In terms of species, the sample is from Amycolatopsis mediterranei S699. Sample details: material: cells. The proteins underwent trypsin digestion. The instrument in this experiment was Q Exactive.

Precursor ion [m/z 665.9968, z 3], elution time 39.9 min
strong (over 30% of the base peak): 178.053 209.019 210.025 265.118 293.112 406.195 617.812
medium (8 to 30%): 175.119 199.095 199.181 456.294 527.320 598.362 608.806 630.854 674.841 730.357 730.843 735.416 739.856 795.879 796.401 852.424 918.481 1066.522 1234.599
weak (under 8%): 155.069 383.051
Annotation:
* 175.119 = y1 +R
* 456.294 = y4 +PAL
* 527.320 = y5 +A
* 598.362 = y6 +A
* 735.416 = y7 +H
* 1066.522 = y10 +SDE
* 1234.599 = y12 +PA
* 617.812 = y12^2
* 674.841 = y13^2 +N
* 852.424 = y16^2 +LIE
* 293.112 = b2 +YE
* 406.195 = b3 +L
* 608.806 = y12-18^2
* 730.357 = y14-18^2
* 730.843 = y14-17^2
* 265.118 = a2
Peptide: YELIENPASDEHAAPALR, confident, 99%
Calculated mass: 1994.9698 Da; Error: -0.6 ppm; Explained intensity: 62%; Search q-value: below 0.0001; From protein: Glutamate dehydrogenase (RAM_35035, A0A9R0UC81); Observed mass: 1994.969 Da